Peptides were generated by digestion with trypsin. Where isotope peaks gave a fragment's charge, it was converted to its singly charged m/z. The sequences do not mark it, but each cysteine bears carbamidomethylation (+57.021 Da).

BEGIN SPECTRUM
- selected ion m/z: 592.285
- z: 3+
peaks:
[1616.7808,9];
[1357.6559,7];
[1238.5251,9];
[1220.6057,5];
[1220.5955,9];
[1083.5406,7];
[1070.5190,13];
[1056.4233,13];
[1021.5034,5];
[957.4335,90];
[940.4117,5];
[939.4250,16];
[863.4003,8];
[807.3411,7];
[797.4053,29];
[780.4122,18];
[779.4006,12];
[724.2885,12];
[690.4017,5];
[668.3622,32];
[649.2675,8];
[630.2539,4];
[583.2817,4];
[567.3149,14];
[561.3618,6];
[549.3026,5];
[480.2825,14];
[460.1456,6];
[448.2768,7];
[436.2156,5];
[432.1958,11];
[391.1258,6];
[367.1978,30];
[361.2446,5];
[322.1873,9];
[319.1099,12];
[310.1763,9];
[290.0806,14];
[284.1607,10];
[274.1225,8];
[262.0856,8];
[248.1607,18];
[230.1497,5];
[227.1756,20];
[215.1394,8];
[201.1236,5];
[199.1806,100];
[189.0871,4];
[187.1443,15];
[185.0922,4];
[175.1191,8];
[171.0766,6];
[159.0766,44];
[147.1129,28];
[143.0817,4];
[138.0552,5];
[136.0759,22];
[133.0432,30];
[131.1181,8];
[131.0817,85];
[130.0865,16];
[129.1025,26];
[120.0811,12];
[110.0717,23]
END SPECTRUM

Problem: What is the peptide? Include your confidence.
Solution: SAASTHHDMFELSLTK [confident]

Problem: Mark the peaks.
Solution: 147.11 -> y1; 248.16 -> y2; 361.24 -> y3; 448.28 -> y4; 561.36 -> y5; 690.40 -> y6; 1083.54 -> y9; 1220.60 -> y10; 1357.66 -> y11; 1616.78 -> y14; 159.08 -> b2; 807.34 -> b8; 129.10 -> y1-18; 130.09 -> y1-17; 230.15 -> y2-18; 131.08 -> a2; 110.07 -> imm H; 120.08 -> imm F